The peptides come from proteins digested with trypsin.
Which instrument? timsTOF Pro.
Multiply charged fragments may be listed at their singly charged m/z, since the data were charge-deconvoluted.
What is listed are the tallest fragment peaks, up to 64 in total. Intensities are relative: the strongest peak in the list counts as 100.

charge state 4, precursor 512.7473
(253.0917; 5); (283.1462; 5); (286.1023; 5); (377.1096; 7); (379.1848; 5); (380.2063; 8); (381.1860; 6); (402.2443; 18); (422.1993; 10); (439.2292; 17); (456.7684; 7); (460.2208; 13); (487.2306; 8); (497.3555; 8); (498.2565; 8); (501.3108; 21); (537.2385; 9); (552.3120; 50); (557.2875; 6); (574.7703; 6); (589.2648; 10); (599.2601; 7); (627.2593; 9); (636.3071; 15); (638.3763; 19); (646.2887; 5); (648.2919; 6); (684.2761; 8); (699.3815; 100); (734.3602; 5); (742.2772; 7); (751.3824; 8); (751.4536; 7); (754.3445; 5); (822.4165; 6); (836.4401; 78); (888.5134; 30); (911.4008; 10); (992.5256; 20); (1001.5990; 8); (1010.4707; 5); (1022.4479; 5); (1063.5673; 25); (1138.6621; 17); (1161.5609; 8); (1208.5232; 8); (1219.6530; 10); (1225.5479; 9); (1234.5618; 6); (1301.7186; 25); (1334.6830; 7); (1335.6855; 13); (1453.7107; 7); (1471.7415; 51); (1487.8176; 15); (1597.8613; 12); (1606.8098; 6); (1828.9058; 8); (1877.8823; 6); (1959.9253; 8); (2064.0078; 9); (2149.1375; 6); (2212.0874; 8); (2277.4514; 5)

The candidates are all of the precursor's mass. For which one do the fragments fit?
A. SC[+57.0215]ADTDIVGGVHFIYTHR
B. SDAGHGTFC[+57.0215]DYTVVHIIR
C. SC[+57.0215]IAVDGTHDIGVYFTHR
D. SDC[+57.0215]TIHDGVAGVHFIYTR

The answer is D, SDC[+57.0215]TIHDGVAGVHFIYTR.

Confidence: very strong, 99%
Interpreted peaks: int(HD) = 253.0917, int(DC[+57.0215]T) = 377.1096, y3-NH3+ = 422.1993, y3+ = 439.2292, y4+ = 552.3120, y5+ = 699.3815, y6+ = 836.4401, y8+ = 992.5256, y9+ = 1063.5673, y11+ = 1219.6530, y12+ = 1334.6830, y13+ = 1471.7415